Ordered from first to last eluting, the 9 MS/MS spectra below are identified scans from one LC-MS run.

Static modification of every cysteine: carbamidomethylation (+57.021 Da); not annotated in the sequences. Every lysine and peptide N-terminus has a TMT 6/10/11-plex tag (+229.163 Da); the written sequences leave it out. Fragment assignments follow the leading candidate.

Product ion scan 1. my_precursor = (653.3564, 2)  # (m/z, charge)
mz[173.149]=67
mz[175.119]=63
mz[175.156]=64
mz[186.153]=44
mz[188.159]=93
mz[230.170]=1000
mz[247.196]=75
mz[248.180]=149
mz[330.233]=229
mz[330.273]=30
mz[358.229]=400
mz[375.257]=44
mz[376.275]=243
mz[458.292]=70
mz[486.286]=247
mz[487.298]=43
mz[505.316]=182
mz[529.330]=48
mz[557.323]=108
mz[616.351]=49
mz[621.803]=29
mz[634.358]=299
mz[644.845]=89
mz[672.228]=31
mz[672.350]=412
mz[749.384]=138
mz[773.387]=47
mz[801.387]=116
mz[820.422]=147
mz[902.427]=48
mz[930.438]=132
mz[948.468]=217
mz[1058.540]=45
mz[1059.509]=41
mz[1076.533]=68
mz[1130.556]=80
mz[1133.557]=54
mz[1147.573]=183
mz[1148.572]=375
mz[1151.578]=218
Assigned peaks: 376.275 = y1 +K, 505.316 = y2 +E, 634.358 = y3 +E, 749.384 = y4 +D, 820.422 = y5 +A, 358.229 = b1 +Q, 486.286 = b2 +Q, 557.323 = b3 +A, 672.350 = b4 +D, 801.387 = b5 +E, 930.438 = b6 +E, 616.351 = y3-18, 330.233 = a1, 458.292 = a2, 529.330 = a3, 644.845 = p-17(2+), 230.170 = intact tag
Proposed peptides:
1) QQADEEK (prob. 99%)

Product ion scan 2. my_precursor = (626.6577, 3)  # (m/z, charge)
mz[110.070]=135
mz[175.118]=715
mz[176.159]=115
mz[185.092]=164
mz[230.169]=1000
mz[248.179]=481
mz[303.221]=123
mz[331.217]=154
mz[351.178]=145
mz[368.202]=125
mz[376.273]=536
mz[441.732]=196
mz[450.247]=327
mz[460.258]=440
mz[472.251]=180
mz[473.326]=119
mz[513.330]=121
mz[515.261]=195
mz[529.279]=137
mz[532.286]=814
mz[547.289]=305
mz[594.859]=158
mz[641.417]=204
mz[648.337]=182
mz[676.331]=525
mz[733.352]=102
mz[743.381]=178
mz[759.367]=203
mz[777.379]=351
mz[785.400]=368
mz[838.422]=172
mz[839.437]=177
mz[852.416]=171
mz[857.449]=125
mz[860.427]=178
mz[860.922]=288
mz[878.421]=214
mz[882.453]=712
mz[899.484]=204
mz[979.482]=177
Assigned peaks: 175.118 = y1 +R, 532.286 = y4 +PPY, 899.484 = y8, 450.247 = y8(2+), 331.217 = b1 +T, 460.258 = b2 +E, 547.289 = b3 +S, 676.331 = b4 +E, 777.379 = b5 +T, 878.421 = b6 +T, 979.482 = b7 +T, 852.416 = b14(2+), 515.261 = y4-17, 785.400 = y7-17, 882.453 = y8-17, 441.732 = y8-17(2+), 529.279 = b3-18, 759.367 = b5-18, 303.221 = a1, 648.337 = a4, 368.202 = internal PGGR, 230.169 = intact tag
Proposed peptides:
1) TESETTTPGGRPPYR (prob. 99%)

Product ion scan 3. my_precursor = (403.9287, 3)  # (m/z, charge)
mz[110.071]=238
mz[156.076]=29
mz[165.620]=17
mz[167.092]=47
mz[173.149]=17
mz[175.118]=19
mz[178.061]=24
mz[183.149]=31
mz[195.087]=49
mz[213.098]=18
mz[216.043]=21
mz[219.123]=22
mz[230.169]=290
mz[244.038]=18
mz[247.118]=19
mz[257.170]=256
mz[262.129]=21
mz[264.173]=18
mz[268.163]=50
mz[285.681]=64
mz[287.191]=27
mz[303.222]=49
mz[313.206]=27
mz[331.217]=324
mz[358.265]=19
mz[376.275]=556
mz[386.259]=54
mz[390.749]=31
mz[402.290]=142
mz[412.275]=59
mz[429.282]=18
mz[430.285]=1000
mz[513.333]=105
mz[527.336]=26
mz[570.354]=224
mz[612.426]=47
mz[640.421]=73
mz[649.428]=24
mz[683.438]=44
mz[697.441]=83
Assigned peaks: 376.275 = y1 +K, 513.333 = y2 +H, 257.170 = y2(2+), 570.354 = y3 +G, 285.681 = y3(2+), 683.438 = y4 +L, 390.749 = y5(2+) +P, 331.217 = b1 +T, 430.285 = b2 +V, 527.336 = b3 +P, 640.421 = b4 +L, 697.441 = b5 +G, 358.265 = y1-18, 412.275 = b2-18, 303.222 = a1, 402.290 = a2, 612.426 = a4, 167.092 = internal GH-28, 195.087 = internal GH, 268.163 = internal PLG, 110.071 = H immonium, 230.169 = intact tag
Proposed peptides:
1) TVPLGHK (prob. 99%)

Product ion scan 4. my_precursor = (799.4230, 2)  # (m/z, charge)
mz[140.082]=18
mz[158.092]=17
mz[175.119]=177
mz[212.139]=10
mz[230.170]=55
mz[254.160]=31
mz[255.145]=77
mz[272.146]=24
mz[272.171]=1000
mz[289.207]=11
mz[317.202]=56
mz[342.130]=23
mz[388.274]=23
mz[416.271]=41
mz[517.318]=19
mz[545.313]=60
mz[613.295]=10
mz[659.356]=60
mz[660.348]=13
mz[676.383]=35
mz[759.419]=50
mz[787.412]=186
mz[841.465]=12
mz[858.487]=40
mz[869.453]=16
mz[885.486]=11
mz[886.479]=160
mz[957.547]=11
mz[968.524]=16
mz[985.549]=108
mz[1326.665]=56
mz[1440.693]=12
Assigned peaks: 175.119 = y1 +R, 272.171 = y2 +P, 613.295 = y5 +PED, 317.202 = b1 +S, 416.271 = b2 +V, 545.313 = b3 +E, 659.356 = b4 +N, 787.412 = b5 +Q, 886.479 = b6 +V, 985.549 = b7 +V, 1326.665 = b10 +PED, 158.092 = y1-17, 254.160 = y2-18, 255.145 = y2-17, 869.453 = b6-17, 968.524 = b7-17, 289.207 = a1, 388.274 = a2, 517.318 = a3, 759.419 = a5, 858.487 = a6, 342.130 = internal PED, 230.170 = intact tag
Proposed peptides:
1) SVENQVVPEDPR (prob. 99%)

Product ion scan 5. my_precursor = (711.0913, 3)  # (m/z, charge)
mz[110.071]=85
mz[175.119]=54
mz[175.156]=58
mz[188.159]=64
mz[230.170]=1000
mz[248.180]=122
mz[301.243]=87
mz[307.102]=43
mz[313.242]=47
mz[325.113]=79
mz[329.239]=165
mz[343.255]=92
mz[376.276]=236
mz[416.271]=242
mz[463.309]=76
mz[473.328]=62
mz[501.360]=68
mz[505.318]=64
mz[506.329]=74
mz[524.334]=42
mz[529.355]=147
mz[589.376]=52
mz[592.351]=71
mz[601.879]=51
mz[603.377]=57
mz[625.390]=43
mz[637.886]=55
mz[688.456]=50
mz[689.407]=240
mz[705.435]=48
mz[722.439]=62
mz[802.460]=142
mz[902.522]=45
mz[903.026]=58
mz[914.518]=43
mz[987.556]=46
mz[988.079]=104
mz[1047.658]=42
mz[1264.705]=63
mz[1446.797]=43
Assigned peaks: 376.276 = y1 +K, 505.318 = y2 +E, 592.351 = y3 +S, 689.407 = y4 +P, 601.879 = y7(2+) +GVK, 329.239 = b1 +V, 416.271 = b2 +S, 529.355 = b3 +L, 301.243 = a1, 501.360 = a3, 230.170 = intact tag
Proposed peptides:
1) VSLPSSEGVKPSEK (prob. 99%)

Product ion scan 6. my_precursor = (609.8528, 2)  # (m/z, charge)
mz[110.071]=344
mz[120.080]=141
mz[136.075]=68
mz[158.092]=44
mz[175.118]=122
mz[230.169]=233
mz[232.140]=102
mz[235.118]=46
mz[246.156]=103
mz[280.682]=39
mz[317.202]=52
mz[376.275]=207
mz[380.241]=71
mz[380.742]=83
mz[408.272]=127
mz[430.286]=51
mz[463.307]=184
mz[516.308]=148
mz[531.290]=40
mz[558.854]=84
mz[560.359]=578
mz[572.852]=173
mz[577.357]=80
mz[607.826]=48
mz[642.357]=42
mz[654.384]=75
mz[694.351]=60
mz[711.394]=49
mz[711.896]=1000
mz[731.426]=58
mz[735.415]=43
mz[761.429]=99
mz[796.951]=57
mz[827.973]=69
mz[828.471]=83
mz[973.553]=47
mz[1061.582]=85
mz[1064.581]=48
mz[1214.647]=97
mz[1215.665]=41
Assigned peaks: 175.118 = y1 +R, 246.156 = y2 +A, 642.357 = y6, 317.202 = b1 +S, 430.286 = b2 +L, 577.357 = b3 +F, 731.426 = b5 +PG, 973.553 = b7 +LE, 158.092 = y1-17, 120.080 = F immonium, 230.169 = intact tag
Proposed peptides:
1) SLFPGLEAR (prob. 90%)

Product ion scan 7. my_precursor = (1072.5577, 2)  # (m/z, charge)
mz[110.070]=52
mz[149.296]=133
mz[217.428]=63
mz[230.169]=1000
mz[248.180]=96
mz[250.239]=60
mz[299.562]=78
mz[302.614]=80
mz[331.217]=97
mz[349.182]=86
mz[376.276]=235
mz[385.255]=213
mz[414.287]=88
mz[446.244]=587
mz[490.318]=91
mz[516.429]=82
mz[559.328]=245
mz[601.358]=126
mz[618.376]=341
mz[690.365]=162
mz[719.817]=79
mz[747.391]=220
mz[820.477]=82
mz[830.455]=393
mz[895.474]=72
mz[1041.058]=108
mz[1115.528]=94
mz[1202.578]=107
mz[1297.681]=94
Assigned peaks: 376.276 = y1 +K, 490.318 = y2 +N, 618.376 = y3 +Q, 830.455 = y5 +PD, 331.217 = b1 +T, 446.244 = b2 +D, 559.328 = b3 +L, 690.365 = b4 +M, 747.391 = b5 +G, 230.169 = intact tag
Proposed peptides:
1) TDLMGFGYSLPDQNK (prob. 99%)

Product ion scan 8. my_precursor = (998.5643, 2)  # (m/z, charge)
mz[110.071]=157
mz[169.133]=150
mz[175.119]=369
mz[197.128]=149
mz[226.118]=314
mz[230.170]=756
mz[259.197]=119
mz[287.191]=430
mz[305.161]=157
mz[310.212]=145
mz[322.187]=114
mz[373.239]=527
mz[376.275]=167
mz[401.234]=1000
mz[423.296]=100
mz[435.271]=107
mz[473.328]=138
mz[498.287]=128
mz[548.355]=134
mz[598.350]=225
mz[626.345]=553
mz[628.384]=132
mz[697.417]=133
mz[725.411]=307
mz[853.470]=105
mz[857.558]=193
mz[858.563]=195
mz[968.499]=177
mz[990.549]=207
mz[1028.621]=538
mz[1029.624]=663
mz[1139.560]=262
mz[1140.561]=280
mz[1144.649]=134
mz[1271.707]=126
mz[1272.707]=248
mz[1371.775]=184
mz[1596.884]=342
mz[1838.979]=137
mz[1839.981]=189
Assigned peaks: 175.119 = y1 +R, 322.187 = y2 +F, 435.271 = y3 +L, 548.355 = y4 +L, 857.558 = y7 +PVI, 1028.621 = y9 +GN, 1271.707 = y11 +QD, 287.191 = b1 +G, 401.234 = b2 +N, 498.287 = b3 +P, 626.345 = b4 +Q, 725.411 = b5 +V, 853.470 = b6 +Q, 968.499 = b7 +D, 1139.560 = b9 +GN, 305.161 = y2-17, 259.197 = a1, 373.239 = a2, 598.350 = a4, 697.417 = a5, 169.133 = internal PV-28, 197.128 = internal PV, 226.118 = internal PQ, 310.212 = internal PVI, 423.296 = internal PVIL, 230.170 = intact tag, 858.563 = y7 iso1, 1029.624 = y9 iso1, 1140.561 = b9 iso1
Proposed peptides:
1) GNPQVQDGNPVILLFR (prob. 99%)

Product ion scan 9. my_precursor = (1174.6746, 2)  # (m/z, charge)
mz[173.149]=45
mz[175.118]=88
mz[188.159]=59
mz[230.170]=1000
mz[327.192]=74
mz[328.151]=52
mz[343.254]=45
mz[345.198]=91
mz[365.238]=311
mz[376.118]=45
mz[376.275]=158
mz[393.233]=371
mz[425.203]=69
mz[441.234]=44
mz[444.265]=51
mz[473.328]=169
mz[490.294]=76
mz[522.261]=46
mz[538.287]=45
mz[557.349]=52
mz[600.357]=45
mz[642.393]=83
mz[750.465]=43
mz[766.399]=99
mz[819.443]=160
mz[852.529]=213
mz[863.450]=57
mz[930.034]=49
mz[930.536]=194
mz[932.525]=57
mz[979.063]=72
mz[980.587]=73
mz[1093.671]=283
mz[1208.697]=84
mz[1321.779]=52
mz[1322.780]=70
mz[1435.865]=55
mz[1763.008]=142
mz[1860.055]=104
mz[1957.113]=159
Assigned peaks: 175.118 = y1 +R, 642.393 = y6, 852.529 = y8 +PL, 980.587 = y9 +Q, 1093.671 = y10 +L, 1208.697 = y11 +D, 1321.779 = y12 +L, 930.034 = y17(2+), 393.233 = b1 +Y, 365.238 = a1, 328.151 = internal PTE, 425.203 = internal PPTE, 441.234 = internal PTEL, 538.287 = internal PPTEL, 230.170 = intact tag, 1322.780 = y12 iso1
Proposed peptides:
1) YPPPTELLDLQPLPVSALR (prob. 99%)

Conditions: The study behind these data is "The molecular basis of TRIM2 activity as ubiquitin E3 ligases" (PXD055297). Organisms in this study: Homo sapiens and Mus musculus. The protease used was trypsin. The experiment used HCD for fragmentation.